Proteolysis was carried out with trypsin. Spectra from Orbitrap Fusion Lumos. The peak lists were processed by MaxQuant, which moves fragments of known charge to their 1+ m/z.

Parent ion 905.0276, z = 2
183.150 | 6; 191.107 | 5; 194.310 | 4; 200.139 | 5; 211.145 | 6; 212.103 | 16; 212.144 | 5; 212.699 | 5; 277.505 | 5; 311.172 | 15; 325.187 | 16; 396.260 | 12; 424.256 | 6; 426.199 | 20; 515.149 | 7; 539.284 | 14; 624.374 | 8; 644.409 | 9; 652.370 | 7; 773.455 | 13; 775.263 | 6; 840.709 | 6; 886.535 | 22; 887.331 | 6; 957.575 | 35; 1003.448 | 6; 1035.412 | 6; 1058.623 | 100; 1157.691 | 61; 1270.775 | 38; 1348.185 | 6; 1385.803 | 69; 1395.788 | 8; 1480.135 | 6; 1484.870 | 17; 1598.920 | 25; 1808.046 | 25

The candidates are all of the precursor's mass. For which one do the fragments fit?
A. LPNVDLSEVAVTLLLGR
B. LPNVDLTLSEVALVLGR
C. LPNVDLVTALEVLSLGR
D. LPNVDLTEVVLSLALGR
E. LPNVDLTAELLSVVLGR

Answer: C, LPNVDLVTALEVLSLGR.

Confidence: near certain, 99%
Assignments:
183.15 → a2+
211.15 → b2+
212.10 → internal PN
311.17 → internal PNV
325.19 → b3+
396.26 → a4+
424.26 → b4+
426.20 → internal PNVD
539.28 → b5+
624.37 → a6+
644.41 → y6+
652.37 → b6+
773.46 → y7+
886.54 → y8+
957.58 → y9+
1058.62 → y10+
1157.69 → y11+
1270.78 → y12+
1385.80 → y13+
1484.87 → y14+
1598.92 → y15+